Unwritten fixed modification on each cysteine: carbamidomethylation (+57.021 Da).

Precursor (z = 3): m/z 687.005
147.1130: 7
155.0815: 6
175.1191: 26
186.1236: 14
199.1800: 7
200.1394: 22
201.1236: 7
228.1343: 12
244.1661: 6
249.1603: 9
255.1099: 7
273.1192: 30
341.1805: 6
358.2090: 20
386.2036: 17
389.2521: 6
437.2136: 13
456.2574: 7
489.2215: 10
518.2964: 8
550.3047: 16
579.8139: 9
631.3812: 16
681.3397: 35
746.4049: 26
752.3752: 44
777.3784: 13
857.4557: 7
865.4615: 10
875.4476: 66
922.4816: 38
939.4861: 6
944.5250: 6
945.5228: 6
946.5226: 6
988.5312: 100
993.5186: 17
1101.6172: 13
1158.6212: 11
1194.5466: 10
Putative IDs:
- NIKEEYMSAAGLAMLFDR [near certain, 99%]
Modified residues: none
Chemical formula: C90H143N23O28S2
Calculated mass: 2057.9914 Da
Explained intensity: 40%
Backbone bonds with an ion: 9 of 17
Protein: EF-hand domain-containing protein (pdam_00003990, A0A3M6TE70)
Residues: 428-445
Assigned peaks:
147.1130: 7 n/a
155.0815: 6 n/a
175.1191: 26 y1
186.1236: 14 n/a
199.1800: 7 n/a
200.1394: 22 a2
201.1236: 7 n/a
228.1343: 12 b2
244.1661: 6 n/a
249.1603: 9 n/a
255.1099: 7 n/a
273.1192: 30 y2-NH3
341.1805: 6 n/a
358.2090: 20 n/a
386.2036: 17 n/a
389.2521: 6 n/a
437.2136: 13 y3
456.2574: 7 n/a
489.2215: 10 b8-H2O²⁺
518.2964: 8 n/a
550.3047: 16 n/a
579.8139: 9 n/a
631.3812: 16 n/a
681.3397: 35 y5
746.4049: 26 n/a
752.3752: 44 y6
777.3784: 13 b6
857.4557: 7 n/a
865.4615: 10 y7
875.4476: 66 n/a
922.4816: 38 y8
939.4861: 6 n/a
944.5250: 6 n/a
945.5228: 6 n/a
946.5226: 6 n/a
988.5312: 100 n/a
993.5186: 17 y9
1101.6172: 13 n/a
1158.6212: 11 n/a
1194.5466: 10 b11

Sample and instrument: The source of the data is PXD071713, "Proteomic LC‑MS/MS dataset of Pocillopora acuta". The sample material stems from Pocillopora acuta. Recorded for this sample: material: whole larvae (pool of 10); time: stage 4 settler. Cleaved with trypsin. Acquisition: HCD on Q Exactive HF.